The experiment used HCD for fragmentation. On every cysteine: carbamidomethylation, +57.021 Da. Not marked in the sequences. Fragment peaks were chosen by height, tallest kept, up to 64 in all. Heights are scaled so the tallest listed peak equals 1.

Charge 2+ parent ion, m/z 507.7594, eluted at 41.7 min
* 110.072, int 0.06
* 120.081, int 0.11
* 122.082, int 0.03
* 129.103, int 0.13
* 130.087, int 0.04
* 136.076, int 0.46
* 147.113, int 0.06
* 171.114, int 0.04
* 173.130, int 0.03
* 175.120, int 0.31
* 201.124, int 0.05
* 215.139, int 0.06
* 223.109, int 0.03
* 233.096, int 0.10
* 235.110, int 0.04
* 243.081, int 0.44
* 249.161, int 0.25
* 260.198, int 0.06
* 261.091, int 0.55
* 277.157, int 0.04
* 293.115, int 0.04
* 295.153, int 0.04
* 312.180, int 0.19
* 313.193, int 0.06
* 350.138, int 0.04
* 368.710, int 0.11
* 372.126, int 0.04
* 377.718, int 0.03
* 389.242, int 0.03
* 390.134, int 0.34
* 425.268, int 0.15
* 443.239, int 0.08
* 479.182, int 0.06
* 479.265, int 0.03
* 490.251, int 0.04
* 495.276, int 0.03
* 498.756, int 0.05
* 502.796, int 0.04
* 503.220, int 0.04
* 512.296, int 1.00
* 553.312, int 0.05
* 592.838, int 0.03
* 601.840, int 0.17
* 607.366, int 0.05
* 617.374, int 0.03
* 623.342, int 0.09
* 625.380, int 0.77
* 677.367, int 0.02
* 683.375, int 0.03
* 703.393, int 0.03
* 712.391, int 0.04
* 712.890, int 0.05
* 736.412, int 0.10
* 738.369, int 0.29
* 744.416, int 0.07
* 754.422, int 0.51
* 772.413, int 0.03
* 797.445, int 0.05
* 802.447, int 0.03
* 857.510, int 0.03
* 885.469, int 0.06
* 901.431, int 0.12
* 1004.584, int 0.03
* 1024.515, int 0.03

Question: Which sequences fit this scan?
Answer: [Acetyl]-SMEISIHR
Estimated confidence: very strong

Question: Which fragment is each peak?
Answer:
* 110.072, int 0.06 immonium H
* 120.081, int 0.11 unknown
* 122.082, int 0.03 unknown
* 129.103, int 0.13 unknown
* 130.087, int 0.04 unknown
* 136.076, int 0.46 unknown
* 147.113, int 0.06 unknown
* 171.114, int 0.04 unknown
* 173.130, int 0.03 internal IS-CO
* 175.120, int 0.31 y1
* 201.124, int 0.05 internal IS
* 215.139, int 0.06 unknown
* 223.109, int 0.03 unknown
* 233.096, int 0.10 a2
* 235.110, int 0.04 unknown
* 243.081, int 0.44 b2-H2O
* 249.161, int 0.25 unknown
* 260.198, int 0.06 unknown
* 261.091, int 0.55 b2
* 277.157, int 0.04 unknown
* 293.115, int 0.04 unknown
* 295.153, int 0.04 y2-NH3
* 312.180, int 0.19 y2
* 313.193, int 0.06 y5^2
* 350.138, int 0.04 unknown
* 368.710, int 0.11 y6-H2O^2
* 372.126, int 0.04 b3-H2O
* 377.718, int 0.03 y6^2
* 389.242, int 0.03 unknown
* 390.134, int 0.34 b3
* 425.268, int 0.15 y3
* 443.239, int 0.08 y7^2
* 479.182, int 0.06 unknown
* 479.265, int 0.03 unknown
* 490.251, int 0.04 unknown
* 495.276, int 0.03 y4-NH3
* 498.756, int 0.05 p-H2O^2
* 502.796, int 0.04 unknown
* 503.220, int 0.04 b4
* 512.296, int 1.00 y4
* 553.312, int 0.05 unknown
* 592.838, int 0.03 unknown
* 601.840, int 0.17 unknown
* 607.366, int 0.05 y5-H2O
* 617.374, int 0.03 unknown
* 623.342, int 0.09 unknown
* 625.380, int 0.77 y5
* 677.367, int 0.02 unknown
* 683.375, int 0.03 unknown
* 703.393, int 0.03 unknown
* 712.391, int 0.04 unknown
* 712.890, int 0.05 unknown
* 736.412, int 0.10 y6-H2O
* 738.369, int 0.29 unknown
* 744.416, int 0.07 unknown
* 754.422, int 0.51 y6
* 772.413, int 0.03 unknown
* 797.445, int 0.05 unknown
* 802.447, int 0.03 unknown
* 857.510, int 0.03 unknown
* 885.469, int 0.06 y7
* 901.431, int 0.12 unknown
* 1004.584, int 0.03 unknown
* 1024.515, int 0.03 unknown

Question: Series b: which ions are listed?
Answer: b2, b3 and b4.

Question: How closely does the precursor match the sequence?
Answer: Using the theoretical m/z of 507.7555, one obtains an error of +7.7 ppm.

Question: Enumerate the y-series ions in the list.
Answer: y1, y2, y3, y4, y5, y6 and y7.

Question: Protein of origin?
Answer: Serine/threonine-protein kinase PLK1 (PLK1, P53350), residues 99 to 106.